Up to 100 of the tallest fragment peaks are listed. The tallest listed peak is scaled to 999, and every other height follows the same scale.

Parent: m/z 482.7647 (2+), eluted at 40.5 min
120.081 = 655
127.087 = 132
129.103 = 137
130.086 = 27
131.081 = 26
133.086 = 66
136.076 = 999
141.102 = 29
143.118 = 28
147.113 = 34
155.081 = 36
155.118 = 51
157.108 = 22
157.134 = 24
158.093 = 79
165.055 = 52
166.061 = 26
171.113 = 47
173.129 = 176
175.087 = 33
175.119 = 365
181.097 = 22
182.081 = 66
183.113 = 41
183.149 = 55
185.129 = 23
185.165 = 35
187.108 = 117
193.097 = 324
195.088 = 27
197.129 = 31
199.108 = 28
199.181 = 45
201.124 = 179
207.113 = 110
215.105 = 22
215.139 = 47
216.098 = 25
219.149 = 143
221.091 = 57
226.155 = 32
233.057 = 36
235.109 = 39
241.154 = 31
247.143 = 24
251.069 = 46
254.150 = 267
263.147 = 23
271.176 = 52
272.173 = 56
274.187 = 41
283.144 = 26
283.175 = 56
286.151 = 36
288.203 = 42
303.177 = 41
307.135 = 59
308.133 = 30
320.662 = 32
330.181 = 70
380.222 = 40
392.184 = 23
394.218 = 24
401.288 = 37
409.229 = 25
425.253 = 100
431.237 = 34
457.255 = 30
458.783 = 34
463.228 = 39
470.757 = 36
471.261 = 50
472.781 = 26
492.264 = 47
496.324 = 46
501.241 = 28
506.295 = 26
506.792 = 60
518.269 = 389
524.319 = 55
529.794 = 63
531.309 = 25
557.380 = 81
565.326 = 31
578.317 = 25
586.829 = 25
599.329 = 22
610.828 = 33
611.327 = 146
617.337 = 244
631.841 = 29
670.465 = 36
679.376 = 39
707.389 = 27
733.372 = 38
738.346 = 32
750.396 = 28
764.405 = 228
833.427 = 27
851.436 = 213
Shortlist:
  LSFVSQGAR 99%
Modified residues: none | Formula: C42H69N13O13 | Backbone bonds with an ion: 7 of 8 | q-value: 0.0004 | Source protein: MYCBP-associated protein (PTSG_00398, F2TWD2) | Location: 317-325 | Observed mass: 963.515 Da
Explained peaks:
175.119	y1
303.177	y3
431.237	y4
518.269	y5
617.337	y6
764.405	y7
851.436	y8
201.124	b2
157.108	y1-H2O
158.093	y1-NH3
286.151	y3-NH3
501.241	y5-NH3
599.329	y6-H2O
833.427	y8-H2O
183.113	b2-H2O
330.181	b3-H2O
173.129	a2
120.081	immonium F

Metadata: Protease for the digest: trypsin.